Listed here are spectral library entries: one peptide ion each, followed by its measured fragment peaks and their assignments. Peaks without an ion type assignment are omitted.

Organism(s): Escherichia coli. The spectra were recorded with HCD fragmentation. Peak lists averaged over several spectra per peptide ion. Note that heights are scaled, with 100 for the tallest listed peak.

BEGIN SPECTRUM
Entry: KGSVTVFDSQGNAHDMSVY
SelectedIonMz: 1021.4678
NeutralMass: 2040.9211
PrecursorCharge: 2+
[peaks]
- 1470.596 16 y13
- 1323.538 8 y12
- 1291.629 24 b13
- 1220.604 9 b12
- 1208.512 11 y11
- 1012.976 12 parent-H2O^2+ 13C
- 1012.469 8 parent-H2O^2+
- 930.940 10 b18^2+
- 922.429 17 b18-NH3^2+
- 921.931 11 b18-H2O^2+
- 881.396 27 b17^2+
- 872.392 65 b17-H2O^2+
- 837.882 29 b16^2+
- 834.437 28 b8
- 829.372 8 b16-NH3^2+
- 772.360 100 b15^2+
- 763.848 18 b15-NH3^2+
- 751.308 18 y6
- 719.405 12 b7
- 714.850 21 b14^2+
- 572.343 28 b6
- 554.330 17 b6-H2O
- 544.346 15 a6
- 473.275 14 b5
- 455.261 14 b5-H2O
- 372.225 27 b4
- 344.229 16 a4
- 324.132 8 int AHD
- 273.158 9 b3
- 253.093 20 int HD
- 186.124 12 b2
END SPECTRUM
Certainty: firm, 99%

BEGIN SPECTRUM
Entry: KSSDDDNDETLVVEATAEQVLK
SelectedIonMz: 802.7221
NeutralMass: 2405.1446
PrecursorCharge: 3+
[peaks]
- 1319.558 56 b12
- 1220.490 100 b11
- 1202.478 18 b11-H2O
- 1186.669 24 y11
- 1107.406 85 b10
- 1089.395 75 b10-H2O
- 1087.599 83 y10
- 1006.359 28 b9
- 988.530 93 y9
- 970.519 21 y9-H2O
- 877.317 21 b8
- 859.489 90 y8
- 788.452 75 y7
- 687.403 52 y6
- 616.367 39 y5
- 601.743 17 b11-H2O^2+
- 554.207 14 b10^2+
- 545.201 17 b10-H2O^2+
- 487.323 24 y4
- 428.213 15 int AEQV
- 359.264 19 y3
- 357.176 19 int EQV
- 339.166 15 int EQV-H2O
- 329.145 16 int AEQ
- 300.155 33 int VEA
- 260.197 27 y2
- 229.118 45 int VE
- 201.123 29 int VE-CO
- 199.144 17 int VV
- 171.149 22 int VV-CO
END SPECTRUM
Certainty: firm, 99%

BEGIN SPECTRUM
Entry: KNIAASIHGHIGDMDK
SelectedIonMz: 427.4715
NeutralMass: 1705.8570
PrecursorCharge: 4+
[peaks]
- 872.387 22 y8
- 678.312 17 y6
- 676.323 19 y13^2+
- 640.804 13 y12^2+
- 585.334 11 b6
- 565.228 52 y5
- 393.177 25 y3
- 356.228 15 b3
- 262.139 28 y2
- 244.129 12 y2-H2O
- 228.134 19 int NI
- 226.118 24 b2-NH3
- 201.123 14 int SI
- 200.139 54 int NI-CO
- 183.113 15 int SI-H2O
- 173.128 14 int SI-CO
- 147.113 48 y1
- 130.086 37 y1-NH3
- 129.102 96 y1-H2O
- 110.071 100 H immonium
- 104.053 18 M immonium
END SPECTRUM
Certainty: firm, 99%